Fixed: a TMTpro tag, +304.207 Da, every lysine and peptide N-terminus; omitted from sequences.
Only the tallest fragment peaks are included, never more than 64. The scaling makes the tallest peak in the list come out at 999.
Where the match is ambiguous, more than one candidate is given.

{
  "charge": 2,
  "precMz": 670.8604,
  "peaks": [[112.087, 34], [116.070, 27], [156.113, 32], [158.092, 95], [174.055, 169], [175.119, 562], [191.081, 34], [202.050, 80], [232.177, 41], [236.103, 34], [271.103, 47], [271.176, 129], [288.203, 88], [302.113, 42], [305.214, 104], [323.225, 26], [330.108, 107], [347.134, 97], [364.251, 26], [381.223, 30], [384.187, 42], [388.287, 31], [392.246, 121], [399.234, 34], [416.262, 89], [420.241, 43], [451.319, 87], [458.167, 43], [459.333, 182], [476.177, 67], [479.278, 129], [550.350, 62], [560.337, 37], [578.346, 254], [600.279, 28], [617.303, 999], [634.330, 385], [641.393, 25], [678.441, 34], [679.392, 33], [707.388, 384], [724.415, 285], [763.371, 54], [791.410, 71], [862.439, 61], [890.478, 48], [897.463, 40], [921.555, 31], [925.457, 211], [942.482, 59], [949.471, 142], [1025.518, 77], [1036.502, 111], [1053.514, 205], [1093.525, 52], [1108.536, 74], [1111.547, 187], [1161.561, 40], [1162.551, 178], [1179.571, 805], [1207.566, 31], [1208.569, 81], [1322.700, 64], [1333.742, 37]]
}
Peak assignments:
y1+ 175.119
y2+ 288.203
y3+ 416.262
y4+ 634.330
y5+ 763.371
y6+ 862.439
y7+ 949.471
b1+ 392.246
b2+ 479.278
b3+ 578.346
b4+ 707.388
b5+ 925.457
b6+ 1053.514
y1-NH3+ 158.092
y2-NH3+ 271.176
y3-NH3+ 399.234
y4-NH3+ 617.303
b3-H2O+ 560.337
a1+ 364.251
a3+ 550.350
a4+ 679.392
a5+ 897.463
a6+ 1025.518
int. W[Dioxidation]Q 347.134
int. EW[Dioxidation]Q-H2O 458.167
int. EW[Dioxidation]Q 476.177
imm R-NH3 112.087
cleaved tag 305.214
Candidates:
#1 SSVEW[Dioxidation]QIR (0.90)
Mods: dioxidation on W5 | Molecular formula: C52[13C]7H94N14[15N]2O19 | Calculated mass: 1339.7057 Da | Precursor mass error: +0.4 ppm | Intensity explained: 58% | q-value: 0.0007 | Protein: Argininosuccinate lyase (Asl, Q91YI0) | Location: 446-453 | Organism: Mus musculus | Residues the ladder does not order: none

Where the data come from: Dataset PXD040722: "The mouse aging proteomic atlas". The material is from Mus musculus. Experimental condition: strain: C57BL/6J; genotype: wild type; mixed in run: ages 6, 15, 24 and 30 months. Proteins were cut into peptides with trypsin. Instrument of acquisition: Orbitrap Fusion Lumos.